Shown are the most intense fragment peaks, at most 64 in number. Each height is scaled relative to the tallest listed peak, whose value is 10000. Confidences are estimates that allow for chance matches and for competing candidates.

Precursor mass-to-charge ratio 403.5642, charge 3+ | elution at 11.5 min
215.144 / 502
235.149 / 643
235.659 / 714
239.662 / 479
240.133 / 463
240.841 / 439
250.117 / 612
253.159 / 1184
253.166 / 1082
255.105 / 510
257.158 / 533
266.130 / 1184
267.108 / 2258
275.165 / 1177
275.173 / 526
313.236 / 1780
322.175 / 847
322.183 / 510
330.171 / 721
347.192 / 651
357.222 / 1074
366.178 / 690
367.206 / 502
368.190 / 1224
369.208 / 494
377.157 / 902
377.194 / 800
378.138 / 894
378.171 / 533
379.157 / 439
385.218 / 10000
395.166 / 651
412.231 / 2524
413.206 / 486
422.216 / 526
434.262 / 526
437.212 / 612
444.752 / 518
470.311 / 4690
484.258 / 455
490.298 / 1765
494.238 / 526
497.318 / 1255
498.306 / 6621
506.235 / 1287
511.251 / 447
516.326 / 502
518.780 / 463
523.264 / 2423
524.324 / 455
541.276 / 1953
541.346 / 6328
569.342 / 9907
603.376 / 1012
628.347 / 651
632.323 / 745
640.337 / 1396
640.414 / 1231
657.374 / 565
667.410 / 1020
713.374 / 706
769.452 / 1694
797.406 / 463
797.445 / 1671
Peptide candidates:
1. IRDLAVEHQK: 99%
Mods: none; Elemental formula: C52H89N17O16; Mass error: +2.9 ppm; Bond coverage: 6 of 9; Taxon: Brucella abortus; Order not shown by the fragments: I1-D3, Q9-K10
Annotated peaks:
253.17  b2-NH3
267.11  internal EH
275.17  y2
347.19  y6-H2O 2+
357.22  a3
366.18  internal VEH
367.21  b3-H2O
368.19  b3-NH3
377.16  internal EHQ-H2O
385.22  b3
395.17  internal EHQ
412.23  y3
437.21  internal AVEH
470.31  a4
494.24  internal VEHQ
498.31  b4
523.26  y4-H2O
541.28  y4
541.35  a5
569.34  b5
640.34  y5
797.45  b7

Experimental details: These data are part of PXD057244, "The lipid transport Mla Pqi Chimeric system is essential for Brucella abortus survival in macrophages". The sample was obtained from Brucella abortus. Sample conditions: material: cell lysate; extract: Strep-tag affinity pull-down of MpcA (MagStrep XT beads). The proteins underwent trypsin digestion. The mass spectrometer used for acquisition was timsTOF Pro.